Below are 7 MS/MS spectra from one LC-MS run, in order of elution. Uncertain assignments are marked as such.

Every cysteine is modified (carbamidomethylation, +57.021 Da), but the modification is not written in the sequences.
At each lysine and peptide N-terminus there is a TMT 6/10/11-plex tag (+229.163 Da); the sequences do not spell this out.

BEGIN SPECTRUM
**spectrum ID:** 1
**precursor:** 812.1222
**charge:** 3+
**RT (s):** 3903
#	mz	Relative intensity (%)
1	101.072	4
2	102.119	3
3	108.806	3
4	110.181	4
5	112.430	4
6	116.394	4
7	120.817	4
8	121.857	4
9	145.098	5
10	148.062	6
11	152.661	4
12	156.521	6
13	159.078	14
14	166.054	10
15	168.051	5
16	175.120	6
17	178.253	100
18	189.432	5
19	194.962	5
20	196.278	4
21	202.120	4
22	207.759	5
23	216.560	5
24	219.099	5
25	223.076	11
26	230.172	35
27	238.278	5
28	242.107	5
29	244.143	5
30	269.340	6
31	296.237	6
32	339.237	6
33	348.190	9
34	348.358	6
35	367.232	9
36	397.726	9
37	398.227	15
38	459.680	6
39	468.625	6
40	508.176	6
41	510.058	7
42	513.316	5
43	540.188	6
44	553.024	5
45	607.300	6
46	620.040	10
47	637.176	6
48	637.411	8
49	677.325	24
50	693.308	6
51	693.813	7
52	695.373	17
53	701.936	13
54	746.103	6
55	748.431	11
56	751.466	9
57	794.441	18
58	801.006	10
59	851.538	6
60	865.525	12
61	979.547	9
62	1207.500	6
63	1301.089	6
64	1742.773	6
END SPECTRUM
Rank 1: AEKKEEVVEQEQTAE
Certainty: 0.90
Annotation:
Imm-Q: 101.072
y1: 148.062
y2: 219.099
intact tag: 230.172
b5 2+: 637.411
b6 2+: 701.936
b7 2+: 751.466
b8 2+: 801.006
b9 2+: 865.525

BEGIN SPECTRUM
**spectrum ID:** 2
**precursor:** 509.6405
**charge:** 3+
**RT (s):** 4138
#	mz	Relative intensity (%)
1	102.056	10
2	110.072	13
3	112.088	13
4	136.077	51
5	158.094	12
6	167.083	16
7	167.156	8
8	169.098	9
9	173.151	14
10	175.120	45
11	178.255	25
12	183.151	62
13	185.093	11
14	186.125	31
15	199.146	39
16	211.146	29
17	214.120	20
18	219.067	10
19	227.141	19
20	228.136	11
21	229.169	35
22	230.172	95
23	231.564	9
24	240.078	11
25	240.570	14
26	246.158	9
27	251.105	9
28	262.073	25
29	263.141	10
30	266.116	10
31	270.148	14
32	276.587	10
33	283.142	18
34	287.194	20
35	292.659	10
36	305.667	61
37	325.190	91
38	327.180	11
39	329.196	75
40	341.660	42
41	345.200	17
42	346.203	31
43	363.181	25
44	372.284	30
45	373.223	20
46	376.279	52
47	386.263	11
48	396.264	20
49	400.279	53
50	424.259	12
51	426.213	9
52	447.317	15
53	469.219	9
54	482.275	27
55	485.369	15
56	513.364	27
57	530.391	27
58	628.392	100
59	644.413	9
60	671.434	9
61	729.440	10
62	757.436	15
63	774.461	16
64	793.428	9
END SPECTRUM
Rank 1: no reliable match

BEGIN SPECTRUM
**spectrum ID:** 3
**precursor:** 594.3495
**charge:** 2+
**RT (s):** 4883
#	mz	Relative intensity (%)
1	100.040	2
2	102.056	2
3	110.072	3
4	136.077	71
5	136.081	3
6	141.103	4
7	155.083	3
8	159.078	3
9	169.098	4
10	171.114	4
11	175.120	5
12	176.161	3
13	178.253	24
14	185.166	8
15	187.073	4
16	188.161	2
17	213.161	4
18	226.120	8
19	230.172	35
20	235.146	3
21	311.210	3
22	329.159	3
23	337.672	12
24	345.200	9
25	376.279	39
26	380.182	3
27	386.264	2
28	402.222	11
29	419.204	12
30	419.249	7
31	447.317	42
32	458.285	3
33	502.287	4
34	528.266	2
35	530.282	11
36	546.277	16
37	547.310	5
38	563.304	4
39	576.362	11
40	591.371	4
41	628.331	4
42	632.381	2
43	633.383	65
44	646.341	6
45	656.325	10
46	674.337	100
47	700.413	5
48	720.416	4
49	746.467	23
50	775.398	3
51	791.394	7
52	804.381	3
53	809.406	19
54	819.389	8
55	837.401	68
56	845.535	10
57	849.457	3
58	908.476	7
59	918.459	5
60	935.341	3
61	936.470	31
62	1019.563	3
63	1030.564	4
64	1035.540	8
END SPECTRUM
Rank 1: no peptide assigned

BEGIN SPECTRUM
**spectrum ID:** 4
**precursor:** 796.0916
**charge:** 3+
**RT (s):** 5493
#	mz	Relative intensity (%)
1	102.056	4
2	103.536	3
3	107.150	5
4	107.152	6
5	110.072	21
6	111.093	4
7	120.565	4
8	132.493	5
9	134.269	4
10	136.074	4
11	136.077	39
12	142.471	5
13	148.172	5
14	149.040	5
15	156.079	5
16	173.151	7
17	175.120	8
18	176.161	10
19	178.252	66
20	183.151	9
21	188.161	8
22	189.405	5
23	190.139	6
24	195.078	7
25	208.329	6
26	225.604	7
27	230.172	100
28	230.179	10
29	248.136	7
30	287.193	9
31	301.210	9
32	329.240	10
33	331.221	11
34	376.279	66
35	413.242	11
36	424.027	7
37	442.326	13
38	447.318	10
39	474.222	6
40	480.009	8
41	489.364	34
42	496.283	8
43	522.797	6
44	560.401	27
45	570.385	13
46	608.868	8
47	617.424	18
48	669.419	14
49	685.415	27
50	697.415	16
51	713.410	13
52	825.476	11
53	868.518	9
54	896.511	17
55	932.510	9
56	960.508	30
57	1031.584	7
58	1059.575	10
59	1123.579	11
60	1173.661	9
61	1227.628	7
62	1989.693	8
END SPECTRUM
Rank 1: VIQDM[+15.9949]GAYLEEM[+15.9949]GQALK
Certainty: 0.98
Annotation:
Imm-E: 102.056
Imm-Y: 136.077
intact tag: 230.172
b1: 329.240
y1: 376.279
b2: 442.326
y2: 489.364
y3: 560.401
b3: 570.385
b4: 685.415
b6-CH4SO: 825.476
b7-CH4SO: 896.511
a7: 932.510
b7: 960.508
b8-CH4SO: 1059.575
b8: 1123.579

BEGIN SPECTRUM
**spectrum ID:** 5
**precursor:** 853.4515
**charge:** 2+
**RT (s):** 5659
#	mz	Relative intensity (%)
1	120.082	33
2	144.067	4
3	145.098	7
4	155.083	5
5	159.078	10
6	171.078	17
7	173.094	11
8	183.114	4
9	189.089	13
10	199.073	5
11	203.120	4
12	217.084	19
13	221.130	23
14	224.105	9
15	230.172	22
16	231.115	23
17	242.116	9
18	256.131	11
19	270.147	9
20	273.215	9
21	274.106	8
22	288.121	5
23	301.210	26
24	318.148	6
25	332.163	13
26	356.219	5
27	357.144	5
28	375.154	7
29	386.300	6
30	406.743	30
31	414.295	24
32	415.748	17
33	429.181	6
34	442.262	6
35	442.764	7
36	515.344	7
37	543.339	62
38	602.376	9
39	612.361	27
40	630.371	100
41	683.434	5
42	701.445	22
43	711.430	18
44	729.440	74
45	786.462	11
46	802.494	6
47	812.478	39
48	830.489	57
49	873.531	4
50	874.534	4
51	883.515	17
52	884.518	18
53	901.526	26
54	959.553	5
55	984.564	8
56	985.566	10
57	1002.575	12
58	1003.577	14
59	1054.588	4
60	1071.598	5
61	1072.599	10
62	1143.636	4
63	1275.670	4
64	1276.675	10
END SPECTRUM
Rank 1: no reliable match

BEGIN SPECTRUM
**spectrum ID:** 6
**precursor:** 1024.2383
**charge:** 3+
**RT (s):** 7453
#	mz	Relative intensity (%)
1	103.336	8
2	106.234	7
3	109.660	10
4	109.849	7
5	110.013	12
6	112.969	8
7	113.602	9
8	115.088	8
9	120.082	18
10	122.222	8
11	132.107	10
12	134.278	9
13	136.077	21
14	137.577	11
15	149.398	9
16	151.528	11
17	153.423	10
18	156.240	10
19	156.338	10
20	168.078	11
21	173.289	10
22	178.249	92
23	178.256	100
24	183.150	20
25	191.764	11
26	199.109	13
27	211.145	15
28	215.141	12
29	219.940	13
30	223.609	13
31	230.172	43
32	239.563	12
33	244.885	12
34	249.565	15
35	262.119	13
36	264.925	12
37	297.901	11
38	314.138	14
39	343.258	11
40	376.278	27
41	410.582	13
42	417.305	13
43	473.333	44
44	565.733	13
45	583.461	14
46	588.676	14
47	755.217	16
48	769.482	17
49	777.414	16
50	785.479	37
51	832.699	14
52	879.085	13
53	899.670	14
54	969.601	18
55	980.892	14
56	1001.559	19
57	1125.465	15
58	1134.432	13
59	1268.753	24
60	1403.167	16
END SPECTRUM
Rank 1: LAQGLGISLGELLGEEM[+15.9949]LSEPQSPK
Certainty: 0.90
Annotation:
intact tag: 230.172
b1: 343.258
y1: 376.278
y2: 473.333
b6: 769.482
y5: 785.479
b8: 969.601
y7: 1001.559
b11: 1268.753

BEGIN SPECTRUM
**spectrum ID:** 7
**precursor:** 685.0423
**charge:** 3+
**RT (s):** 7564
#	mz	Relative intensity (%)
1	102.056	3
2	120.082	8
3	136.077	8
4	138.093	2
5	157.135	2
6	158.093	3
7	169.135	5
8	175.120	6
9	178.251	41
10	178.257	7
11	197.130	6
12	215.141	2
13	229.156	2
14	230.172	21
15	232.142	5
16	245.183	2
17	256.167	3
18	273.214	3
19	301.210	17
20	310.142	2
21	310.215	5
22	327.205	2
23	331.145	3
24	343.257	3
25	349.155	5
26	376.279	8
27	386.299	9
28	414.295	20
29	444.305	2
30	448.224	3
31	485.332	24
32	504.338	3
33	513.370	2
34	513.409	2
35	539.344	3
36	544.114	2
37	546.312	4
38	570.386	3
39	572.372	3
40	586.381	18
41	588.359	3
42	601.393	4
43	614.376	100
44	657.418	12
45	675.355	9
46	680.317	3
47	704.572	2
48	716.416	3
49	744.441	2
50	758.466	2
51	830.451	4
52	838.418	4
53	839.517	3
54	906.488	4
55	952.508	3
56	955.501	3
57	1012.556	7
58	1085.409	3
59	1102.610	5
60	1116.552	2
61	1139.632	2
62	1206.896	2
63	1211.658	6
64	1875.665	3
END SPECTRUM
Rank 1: TNTEYLPVLLWFDGR
Certainty: 0.90
Annotation:
Imm-E: 102.056
Imm-F: 120.082
Imm-Y: 136.077
y1-NH3: 158.093
y1: 175.120
intact tag: 230.172
y2: 232.142
b3: 546.312
b4: 675.355
y5: 680.317
b5: 838.418
y7: 906.488
y9: 1102.610

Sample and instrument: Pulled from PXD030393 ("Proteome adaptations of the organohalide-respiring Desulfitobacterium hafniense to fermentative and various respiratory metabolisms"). Sample from Desulfitobacterium hafniense DCB-2. Sample conditions: strain: DCB-2; material: cells; extract: OFF-Gel peptide fraction; fraction: 01. The protein sample was treated with trypsin for digestion. The spectra come from Orbitrap Fusion Lumos, and fragmentation was by HCD.